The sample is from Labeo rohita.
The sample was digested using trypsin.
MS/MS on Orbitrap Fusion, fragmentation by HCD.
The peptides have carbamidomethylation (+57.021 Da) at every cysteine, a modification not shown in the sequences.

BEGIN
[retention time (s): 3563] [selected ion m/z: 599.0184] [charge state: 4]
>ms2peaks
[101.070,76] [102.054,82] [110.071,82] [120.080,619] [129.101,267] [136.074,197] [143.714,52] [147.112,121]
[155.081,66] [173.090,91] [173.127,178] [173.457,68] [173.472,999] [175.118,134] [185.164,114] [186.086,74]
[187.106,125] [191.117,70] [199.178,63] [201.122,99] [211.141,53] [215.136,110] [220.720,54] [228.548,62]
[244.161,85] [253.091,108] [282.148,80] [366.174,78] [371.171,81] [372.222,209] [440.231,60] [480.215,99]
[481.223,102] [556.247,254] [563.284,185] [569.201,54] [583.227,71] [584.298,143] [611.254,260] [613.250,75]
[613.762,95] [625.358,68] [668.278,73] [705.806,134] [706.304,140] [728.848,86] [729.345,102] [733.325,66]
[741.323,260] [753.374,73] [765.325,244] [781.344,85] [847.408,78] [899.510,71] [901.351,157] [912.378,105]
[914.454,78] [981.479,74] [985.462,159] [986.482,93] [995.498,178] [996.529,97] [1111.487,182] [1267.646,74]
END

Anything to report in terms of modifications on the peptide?
None to report.

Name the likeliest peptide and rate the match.
1) DHINMPGFAGQNPLCGHNEER: firm, 99%

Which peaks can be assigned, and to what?
- 101.070: Imm-Q
- 102.054: Imm-E
- 110.071: Imm-H
- 120.080: Imm-F
- 175.118: y1
- 253.091: b2
- 366.174: b3
- 371.171: internal PLC
- 480.215: b4
- 556.247: y9++
- 611.254: b5
- 705.806: y12++
- 706.304: y12++ M+1
- 741.323: y6
- 765.325: b7
- 901.351: y7
- 1111.487: y9

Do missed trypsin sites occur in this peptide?
None present.

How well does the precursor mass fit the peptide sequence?
The calculated m/z is 599.0182, so the error is +0.3 ppm.

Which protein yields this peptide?
Purine nucleoside phosphorylase (ROHU_026354, A0A498MDC3), residues 138 to 158.

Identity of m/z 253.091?
The ion b2 gives the peak at m/z 253.091; it corresponds to the first 2 residues (DH), charge 1+.